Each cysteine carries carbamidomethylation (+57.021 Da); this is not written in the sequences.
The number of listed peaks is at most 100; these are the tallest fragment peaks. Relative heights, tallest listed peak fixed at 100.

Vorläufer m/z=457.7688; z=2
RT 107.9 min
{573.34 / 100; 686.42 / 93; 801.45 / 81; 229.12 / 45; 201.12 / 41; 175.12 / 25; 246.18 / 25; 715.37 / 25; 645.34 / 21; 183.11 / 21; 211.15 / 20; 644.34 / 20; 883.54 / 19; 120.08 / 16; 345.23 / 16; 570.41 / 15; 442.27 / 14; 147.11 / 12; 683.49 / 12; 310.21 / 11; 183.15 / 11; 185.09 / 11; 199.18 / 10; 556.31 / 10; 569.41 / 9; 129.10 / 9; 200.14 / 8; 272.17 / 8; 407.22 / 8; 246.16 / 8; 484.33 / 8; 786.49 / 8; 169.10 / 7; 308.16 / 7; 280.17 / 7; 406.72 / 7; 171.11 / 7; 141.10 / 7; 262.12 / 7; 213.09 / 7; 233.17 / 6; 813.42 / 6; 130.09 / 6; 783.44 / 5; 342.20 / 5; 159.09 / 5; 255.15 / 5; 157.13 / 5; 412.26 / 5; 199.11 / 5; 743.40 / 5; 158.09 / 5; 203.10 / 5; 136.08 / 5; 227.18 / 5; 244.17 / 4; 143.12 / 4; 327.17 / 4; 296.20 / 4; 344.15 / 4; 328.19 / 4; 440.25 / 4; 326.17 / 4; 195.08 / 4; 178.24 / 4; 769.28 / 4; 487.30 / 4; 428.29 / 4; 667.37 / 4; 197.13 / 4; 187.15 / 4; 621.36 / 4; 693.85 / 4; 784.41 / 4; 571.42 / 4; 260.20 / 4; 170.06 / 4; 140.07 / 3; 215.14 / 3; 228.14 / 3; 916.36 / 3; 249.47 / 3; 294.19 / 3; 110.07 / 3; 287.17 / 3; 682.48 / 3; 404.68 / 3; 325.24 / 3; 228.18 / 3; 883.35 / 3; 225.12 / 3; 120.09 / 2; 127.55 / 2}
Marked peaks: y5 (573.34), y6 (686.42), y7 (801.45), b2 (229.12), a2 (201.12), y1 (175.12), y3 (345.23), y5-NH3 (556.31), y2 (246.16), int(VA) (171.11), y7-H2O (783.44), b3 (342.20), y1-NH3 (158.09), int(VA-CO) (143.12), int(DID) (344.15), y5++ (287.17)
Peptide call: LDIDLVAR (high, 95%)
PTMs: none | Chemical formula: C40H71N11O13 | Share of listed intensity explained: 45% | Bonds covered: 6 of 7 | Residues the ladder does not order: D4-L5

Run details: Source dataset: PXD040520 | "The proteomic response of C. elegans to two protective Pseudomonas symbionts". Material from Caenorhabditis elegans was analysed. Conditions of this sample: material: whole body; genotype: wild type; treatment: Pseudomonas lurida MYb11; time: 12 h post L4 (young adult); medium: peptone-free medium plates. Enzymatic digestion was performed using trypsin. How were the spectra acquired? On Orbitrap Fusion Lumos, using HCD.